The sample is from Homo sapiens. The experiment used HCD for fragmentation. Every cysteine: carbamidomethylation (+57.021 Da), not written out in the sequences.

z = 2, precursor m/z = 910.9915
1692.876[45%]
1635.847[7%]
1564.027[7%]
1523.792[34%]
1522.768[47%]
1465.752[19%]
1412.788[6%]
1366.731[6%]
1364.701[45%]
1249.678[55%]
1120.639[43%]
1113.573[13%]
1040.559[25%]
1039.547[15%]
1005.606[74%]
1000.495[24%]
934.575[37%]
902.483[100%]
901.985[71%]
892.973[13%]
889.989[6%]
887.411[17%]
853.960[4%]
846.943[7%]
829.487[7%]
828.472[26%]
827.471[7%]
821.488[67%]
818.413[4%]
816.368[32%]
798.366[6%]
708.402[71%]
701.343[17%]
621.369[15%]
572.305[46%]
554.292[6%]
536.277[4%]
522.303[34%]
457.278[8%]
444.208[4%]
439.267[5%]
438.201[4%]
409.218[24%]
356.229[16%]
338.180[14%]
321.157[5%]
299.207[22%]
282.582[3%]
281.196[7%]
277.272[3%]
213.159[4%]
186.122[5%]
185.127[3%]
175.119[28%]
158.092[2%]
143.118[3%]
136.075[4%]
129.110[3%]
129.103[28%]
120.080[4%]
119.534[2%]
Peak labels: 136.075 (immonium Y), 158.092 (y1-17), 175.119 (y1), 185.127 (internal AI), 186.122 (b2), 213.159 (internal VL), 281.196 (b3-18), 299.207 (b3), 321.157 (y2-17), 338.180 (y2), 356.229 (b4), 409.218 (y3), 439.267 (b5-18), 444.208 (b9^2), 457.278 (b5), 522.303 (y4), 554.292 (b6-18), 572.305 (b6), 621.369 (y5), 701.343 (b7), 708.402 (y6), 798.366 (b8-18), 816.368 (b8), 821.488 (y7), 846.943 (y16^2), 887.411 (b9), 901.985 (p-18^2), 902.483 (p-17^2), 934.575 (y8), 1000.495 (b10), 1005.606 (y9), 1113.573 (b11), 1120.639 (y10), 1249.678 (y11), 1364.701 (y12), 1465.752 (y13), 1522.768 (y14), 1635.847 (y15), 1692.876 (y16)
Ranked matches:
1) KGLGTDEDAIISVLAYR (prob. 99%)
PTMs: none
Formula: C80H133N21O27
Error: +0.3 ppm
Share of listed intensity explained: 83%
Bonds covered: 16 of 16
Source protein: Annexin A4 (ANXA4, P09525)
Position in protein: 28-44
Protein's organism: Homo sapiens
Observed mass: 1819.968 Da